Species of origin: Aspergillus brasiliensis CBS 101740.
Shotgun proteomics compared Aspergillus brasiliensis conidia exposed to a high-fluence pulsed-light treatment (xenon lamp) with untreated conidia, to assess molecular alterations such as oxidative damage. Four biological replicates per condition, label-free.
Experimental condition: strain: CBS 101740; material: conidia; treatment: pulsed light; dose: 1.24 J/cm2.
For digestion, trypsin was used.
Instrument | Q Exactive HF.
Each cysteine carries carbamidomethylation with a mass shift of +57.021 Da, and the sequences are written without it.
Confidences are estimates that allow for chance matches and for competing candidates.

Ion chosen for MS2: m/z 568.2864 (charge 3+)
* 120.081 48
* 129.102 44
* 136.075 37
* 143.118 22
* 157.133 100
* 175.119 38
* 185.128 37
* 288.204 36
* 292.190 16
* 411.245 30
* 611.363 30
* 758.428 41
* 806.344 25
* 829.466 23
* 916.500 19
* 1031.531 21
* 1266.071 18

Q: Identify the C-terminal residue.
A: The residue is arginine (R).

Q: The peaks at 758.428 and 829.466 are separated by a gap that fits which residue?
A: Subtraction gives 71.038, which matches the residue mass of alanine (A) (71.037).

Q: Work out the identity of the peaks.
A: Imm-F at 120.081 | a2 at 157.133 | y1 at 175.119 | b2 at 185.128 | y3 at 411.245 | y5 at 611.363 | y6 at 758.428 | y7 at 829.466 | y8 at 916.500 | y9 at 1031.531

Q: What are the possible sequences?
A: AIETAADDSAFSIHVR
Estimated confidence: firm

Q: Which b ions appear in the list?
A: b2.